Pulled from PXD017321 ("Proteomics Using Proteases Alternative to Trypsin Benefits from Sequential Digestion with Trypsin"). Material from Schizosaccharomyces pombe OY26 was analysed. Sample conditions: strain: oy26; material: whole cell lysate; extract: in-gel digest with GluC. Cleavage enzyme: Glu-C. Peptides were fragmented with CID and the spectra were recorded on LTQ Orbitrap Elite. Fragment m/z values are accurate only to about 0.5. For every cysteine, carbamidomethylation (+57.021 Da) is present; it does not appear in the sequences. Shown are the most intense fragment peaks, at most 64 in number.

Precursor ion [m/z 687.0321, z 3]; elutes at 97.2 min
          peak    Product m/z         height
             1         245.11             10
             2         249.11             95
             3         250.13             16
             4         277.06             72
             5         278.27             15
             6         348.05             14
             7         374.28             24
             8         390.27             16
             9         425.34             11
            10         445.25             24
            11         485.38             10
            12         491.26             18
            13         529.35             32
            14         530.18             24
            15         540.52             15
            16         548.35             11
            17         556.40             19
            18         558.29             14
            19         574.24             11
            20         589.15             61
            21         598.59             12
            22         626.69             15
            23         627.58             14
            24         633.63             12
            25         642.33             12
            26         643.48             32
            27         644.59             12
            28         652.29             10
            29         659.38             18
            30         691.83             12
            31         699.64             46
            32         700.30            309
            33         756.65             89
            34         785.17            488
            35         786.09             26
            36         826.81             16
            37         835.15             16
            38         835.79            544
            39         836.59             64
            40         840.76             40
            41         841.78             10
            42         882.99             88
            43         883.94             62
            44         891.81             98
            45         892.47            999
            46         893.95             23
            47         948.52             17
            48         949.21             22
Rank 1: YLLTGIPEDILNRQREE
Chance of being right: 99%
Molecular formula: C90H147N25O30; Calculated monoisotopic mass: 2058.0746 Da; Error: -0.0 ppm; Share of listed intensity explained: 48%; Bond coverage: 5 of 16; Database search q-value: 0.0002; Protein match: UV excision repair protein rhp23 (rhp23, O74803); Organism: Schizosaccharomyces pombe; Neutral mass: 2058.074 Da; Residues the ladder does not order: Y1-L3, P7-D9, I10-E17
Labelled peaks:
- 249.11: a2
- 529.35: y8(2+)
- 700.30: y11(2+)
- 756.65: y12(2+)
- 785.17: y13(2+)
- 835.79: y14(2+)
- 882.99: b15-H2O(2+) or y15-H2O(2+)
- 891.81: y15(2+) or b15(2+)